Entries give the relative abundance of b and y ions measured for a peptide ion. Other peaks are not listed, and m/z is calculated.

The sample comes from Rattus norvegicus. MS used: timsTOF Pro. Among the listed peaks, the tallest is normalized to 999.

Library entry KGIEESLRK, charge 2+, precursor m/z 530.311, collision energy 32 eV
299.2078 | 198 b(3)
303.2139 | 137 y(2)
416.2980 | 115 y(3)
428.2504 | 276 b(4)
503.3300 | 266 y(4)
557.2930 | 174 b(5)
632.3726 | 516 y(5)
757.4091 | 111 b(7)
761.4152 | 999 y(6)
874.4993 | 280 y(7)
913.5101 | 134 b(8)
931.5207 | 976 y(8)

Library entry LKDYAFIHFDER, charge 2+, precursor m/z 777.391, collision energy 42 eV
304.1616 | 999 y(2)
357.2133 | 321 b(3)
419.1885 | 127 y(3)
566.2569 | 321 y(4)
591.3137 | 557 b(5)
703.3158 | 406 y(5)
738.3821 | 133 b(6)
816.3999 | 418 y(6)
851.4662 | 188 b(7)
963.4683 | 61 y(7)
1034.5054 | 285 y(8)
1197.5687 | 388 y(9)
1250.6205 | 248 b(10)
1312.5957 | 61 y(10)

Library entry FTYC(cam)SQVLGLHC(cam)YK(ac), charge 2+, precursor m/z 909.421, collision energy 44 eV
249.1234 | 614 b(2)
352.1867 | 315 y(2)
412.1867 | 338 b(3)
512.2173 | 763 y(3)
572.2173 | 338 b(4)
649.2762 | 684 y(4)
659.2494 | 795 b(5)
762.3604 | 606 y(5)
787.3080 | 197 b(6)
819.3818 | 999 y(6)
886.3763 | 582 b(7)
932.4659 | 417 y(7)
999.4604 | 370 b(8)
1031.5343 | 582 y(8)
1056.4819 | 315 b(9)
1159.5929 | 315 y(9)
1169.5659 | 330 b(10)
1246.6249 | 283 y(10)
1406.6555 | 315 y(11)
1569.7189 | 189 y(12)

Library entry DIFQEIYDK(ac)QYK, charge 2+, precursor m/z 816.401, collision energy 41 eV
229.1183 | 169 b(2)
310.1761 | 254 y(2)
376.1867 | 264 b(3)
438.2347 | 307 y(3)
504.2453 | 210 b(4)
608.3402 | 576 y(4)
633.2878 | 648 b(5)
723.3672 | 999 y(5)
746.3719 | 177 b(6)
886.4305 | 929 y(6)
909.4352 | 198 b(7)
999.5146 | 537 y(7)
1024.4622 | 143 b(8)
1128.5571 | 382 y(8)
1194.5677 | 51 b(9)
1256.6157 | 254 y(9)
1322.6263 | 138 b(10)
1403.6842 | 104 y(10)
1485.6897 | 114 b(11)

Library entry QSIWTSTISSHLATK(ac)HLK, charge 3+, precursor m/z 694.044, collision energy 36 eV
216.0979 | 111 b(2)
260.1969 | 95 y(2)
284.1843 | 111 y(4)++
329.1819 | 156 b(3)
397.2558 | 166 y(3)
495.2982 | 115 y(8)++
515.2612 | 200 b(4)
538.8142 | 149 y(9)++
567.3613 | 127 y(4)
582.3302 | 251 y(10)++
616.3090 | 16 b(5)
638.8723 | 149 y(11)++
668.4090 | 146 y(5)
689.3961 | 262 y(12)++
703.3409 | 102 b(6)
732.9121 | 619 y(13)++
739.4461 | 415 y(6)
783.4359 | 999 y(14)++
804.3887 | 75 b(7)
842.4387 | 144 b(15)++
852.5302 | 246 y(7)
876.4756 | 328 y(15)++
933.0176 | 260 y(16)++
967.5101 | 106 b(17)++
976.5336 | 149 y(17)++
989.5891 | 124 y(8)
1076.6211 | 100 y(9)
1163.6531 | 191 y(10)
1276.7372 | 96 y(11)
1377.7849 | 86 y(12)
1464.8169 | 95 y(13)

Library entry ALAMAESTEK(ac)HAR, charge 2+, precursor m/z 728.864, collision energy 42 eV
256.1656 | 712 b(3)
383.2150 | 295 y(3)
387.2061 | 164 b(4)
458.2432 | 516 b(5)
553.3205 | 606 y(4)
587.2858 | 500 b(6)
682.3631 | 876 y(5)
783.4108 | 352 y(6)
870.4428 | 999 y(7)
999.4854 | 999 y(8)
1070.5225 | 639 y(9)
1201.5630 | 287 y(10)
1211.5725 | 156 b(11)
1272.6001 | 475 y(11)

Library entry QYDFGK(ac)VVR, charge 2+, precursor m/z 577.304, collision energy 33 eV
274.1874 | 171 y(2)
292.1292 | 160 b(2)
373.2558 | 214 y(3)
543.3613 | 385 y(4)
600.3828 | 617 y(5)
611.2460 | 128 b(5)
747.4512 | 777 y(6)
781.3516 | 117 b(6)
862.4781 | 999 y(7)
880.4199 | 134 b(7)
979.4883 | 163 b(8)
1025.5415 | 408 y(8)

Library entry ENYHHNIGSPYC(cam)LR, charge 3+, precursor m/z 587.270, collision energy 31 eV
354.6785 | 569 y(5)++
454.7041 | 894 b(7)++
483.2148 | 455 b(8)++
575.2573 | 901 b(10)++
611.2970 | 503 y(4)
677.3277 | 666 y(11)++
681.2739 | 414 b(5)
708.3497 | 577 y(5)
758.8593 | 634 y(12)++
795.3169 | 89 b(6)
795.3818 | 999 y(6)
852.4033 | 666 y(7)
908.4009 | 309 b(7)
965.4224 | 317 b(8)
965.4873 | 520 y(8)
1079.5303 | 837 y(9)
1216.5891 | 536 y(10)

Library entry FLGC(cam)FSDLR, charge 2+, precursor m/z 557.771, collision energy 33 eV
261.1598 | 544 b(2)
288.2030 | 474 y(2)
403.2299 | 506 y(3)
478.2119 | 307 b(4)
490.2620 | 442 y(4)
625.2803 | 397 b(5)
637.3304 | 737 y(5)
797.3610 | 327 y(6)
854.3825 | 999 y(7)
940.4233 | 295 b(8)
967.4666 | 775 y(8)

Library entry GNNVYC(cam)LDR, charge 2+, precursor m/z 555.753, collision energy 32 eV
286.1146 | 77 b(3)
290.1459 | 245 y(2)
385.1830 | 116 b(4)
403.2299 | 105 y(3)
548.2463 | 91 b(5)
563.2606 | 536 y(4)
726.3239 | 999 y(5)
825.3923 | 640 y(6)
939.4353 | 433 y(7)